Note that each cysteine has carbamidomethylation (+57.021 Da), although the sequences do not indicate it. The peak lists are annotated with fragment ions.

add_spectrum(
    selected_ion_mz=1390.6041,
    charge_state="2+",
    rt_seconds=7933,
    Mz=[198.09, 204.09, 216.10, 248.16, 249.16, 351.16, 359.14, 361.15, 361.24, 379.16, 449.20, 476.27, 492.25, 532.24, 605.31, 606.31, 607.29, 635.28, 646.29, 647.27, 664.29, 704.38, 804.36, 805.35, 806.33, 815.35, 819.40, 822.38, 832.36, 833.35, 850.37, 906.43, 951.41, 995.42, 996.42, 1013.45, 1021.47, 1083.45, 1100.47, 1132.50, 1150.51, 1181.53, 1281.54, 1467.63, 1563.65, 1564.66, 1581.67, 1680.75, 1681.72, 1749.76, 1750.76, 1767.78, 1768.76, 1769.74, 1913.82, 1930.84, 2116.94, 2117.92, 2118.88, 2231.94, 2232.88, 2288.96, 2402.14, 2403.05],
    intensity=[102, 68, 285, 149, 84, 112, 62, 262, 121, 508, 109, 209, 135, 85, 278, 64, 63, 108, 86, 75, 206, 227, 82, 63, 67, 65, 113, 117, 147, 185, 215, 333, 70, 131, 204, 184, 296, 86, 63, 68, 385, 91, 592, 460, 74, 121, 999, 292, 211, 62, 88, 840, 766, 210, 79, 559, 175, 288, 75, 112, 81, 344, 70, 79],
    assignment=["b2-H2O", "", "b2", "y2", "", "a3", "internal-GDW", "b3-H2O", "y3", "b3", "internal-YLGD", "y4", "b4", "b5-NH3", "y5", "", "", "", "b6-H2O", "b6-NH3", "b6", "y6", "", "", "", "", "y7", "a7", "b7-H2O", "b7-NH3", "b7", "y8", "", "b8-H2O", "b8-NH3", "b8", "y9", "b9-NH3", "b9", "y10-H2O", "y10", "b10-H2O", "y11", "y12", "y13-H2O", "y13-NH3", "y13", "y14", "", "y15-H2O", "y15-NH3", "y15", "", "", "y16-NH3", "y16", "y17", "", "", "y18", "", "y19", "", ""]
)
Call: NTYLGDWYSVNWMEDSDVEDLTK (secure, 99%)
Modified residues: none
Elemental formula: C123H174N28O44S
Error: -0.8 ppm
Matched intensity: 81%
Bond coverage: 20 of 22
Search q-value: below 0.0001
From protein: Legumain (Lgmn, G3I1H5)
Neutral mass: 2779.194 Da
Order not shown by the fragments: N1-T2, T22-K23

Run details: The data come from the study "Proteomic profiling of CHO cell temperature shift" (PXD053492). Species: Cricetulus griseus. Recorded for this sample: strain: CHO-K1 (monoclonal antibody producing); material: cells; medium: SFM-II; treatment: temperature shift to 31 °C. Digestion protease: trypsin. Run on Orbitrap Eclipse, fragmented with HCD.